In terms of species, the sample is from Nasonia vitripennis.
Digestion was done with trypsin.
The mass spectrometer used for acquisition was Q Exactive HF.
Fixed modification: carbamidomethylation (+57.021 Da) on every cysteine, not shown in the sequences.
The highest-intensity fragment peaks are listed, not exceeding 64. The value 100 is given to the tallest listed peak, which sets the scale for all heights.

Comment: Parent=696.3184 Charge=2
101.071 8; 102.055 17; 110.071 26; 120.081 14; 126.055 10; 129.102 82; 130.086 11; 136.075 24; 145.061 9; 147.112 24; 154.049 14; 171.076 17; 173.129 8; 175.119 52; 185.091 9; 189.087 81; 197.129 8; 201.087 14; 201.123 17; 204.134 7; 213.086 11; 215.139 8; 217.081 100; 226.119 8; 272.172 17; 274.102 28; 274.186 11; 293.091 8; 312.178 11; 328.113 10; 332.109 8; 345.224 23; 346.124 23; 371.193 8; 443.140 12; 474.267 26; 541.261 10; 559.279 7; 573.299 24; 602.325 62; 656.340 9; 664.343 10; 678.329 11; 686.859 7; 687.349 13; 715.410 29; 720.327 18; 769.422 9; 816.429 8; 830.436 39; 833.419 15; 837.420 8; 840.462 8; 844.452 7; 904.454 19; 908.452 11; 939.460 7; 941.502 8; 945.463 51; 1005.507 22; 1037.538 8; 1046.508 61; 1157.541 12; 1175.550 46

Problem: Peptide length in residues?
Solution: 12 amino acid residues.

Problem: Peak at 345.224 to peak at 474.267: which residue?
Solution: The interval measures 129.043 and matches glutamate (E), residue mass 129.043.

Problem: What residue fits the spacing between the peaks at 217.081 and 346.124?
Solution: The spacing comes out at 129.043. That corresponds to glutamate (E), residue mass 129.043.

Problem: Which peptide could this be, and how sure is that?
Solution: SEETDDIQEAVR, probability 99%

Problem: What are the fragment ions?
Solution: 175.12 [y1], 274.19 [y2], 345.22 [y3], 474.27 [y4], 602.33 [y5], 715.41 [y6], 830.44 [y7], 945.46 [y8], 1046.51 [y9], 1175.55 [y10], 217.08 [b2], 346.12 [b3], 1157.54 [y10-H2O], 328.11 [b3-H2O], 189.09 [a2], 201.09 [internal EA], 332.11 [internal TDD], 371.19 [internal IQE], 101.07 [immonium Q], 102.06 [immonium E]

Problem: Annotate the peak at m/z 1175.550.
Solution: m/z 1175.550 corresponds to y10, i.e. the last 10 residues (ETDDIQEAVR), charge 1+.

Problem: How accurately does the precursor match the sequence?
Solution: We calculate m/z 696.3179, so the error is +0.7 ppm.